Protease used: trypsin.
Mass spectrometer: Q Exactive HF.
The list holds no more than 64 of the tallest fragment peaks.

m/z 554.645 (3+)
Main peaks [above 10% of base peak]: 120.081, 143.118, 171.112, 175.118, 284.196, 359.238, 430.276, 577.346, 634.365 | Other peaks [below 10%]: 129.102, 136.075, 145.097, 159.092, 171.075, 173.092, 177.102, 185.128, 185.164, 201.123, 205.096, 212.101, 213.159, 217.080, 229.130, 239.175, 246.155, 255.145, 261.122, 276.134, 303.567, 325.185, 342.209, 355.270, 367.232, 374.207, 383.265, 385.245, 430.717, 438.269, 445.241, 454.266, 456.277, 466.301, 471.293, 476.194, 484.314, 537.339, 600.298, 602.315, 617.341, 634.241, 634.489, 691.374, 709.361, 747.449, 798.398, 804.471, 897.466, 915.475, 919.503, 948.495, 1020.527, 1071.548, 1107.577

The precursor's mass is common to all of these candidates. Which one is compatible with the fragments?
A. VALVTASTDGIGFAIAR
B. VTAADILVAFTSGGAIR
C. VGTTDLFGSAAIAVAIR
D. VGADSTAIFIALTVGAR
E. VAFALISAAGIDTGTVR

(A)
b and y ions that find a matching peak: 15 for A, 3 for B, 2 for C, 2 for D and 3 for E.

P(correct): 99%
Peak assignments:
- 120.08: Imm-F
- 143.12: a2
- 145.10: internal-TA-CO
- 171.11: b2
- 173.09: internal-TA
- 175.12: y1
- 177.10: internal-GF-CO
- 185.13: internal-AL
- 185.16: internal-LV-CO
- 201.12: internal-VT
- 205.10: internal-GF
- 213.16: internal-LV
- 217.08: internal-TD
- 229.13: y2-NH3
- 246.16: y2
- 276.13: internal-GFA
- 284.20: b3
- 342.21: y3-NH3
- 355.27: a4
- 359.24: y3
- 383.27: b4
- 385.25: internal-ALVT
- 430.28: y4
- 466.30: b5-H2O
- 484.31: b5
- 537.34: b6-H2O
- 577.35: y5
- 617.34: y6-NH3
- 634.37: y6
- 747.45: y7
- 804.47: y8
- 897.47: b10-H2O
- 915.48: b10
- 919.50: y9
- 1107.58: y11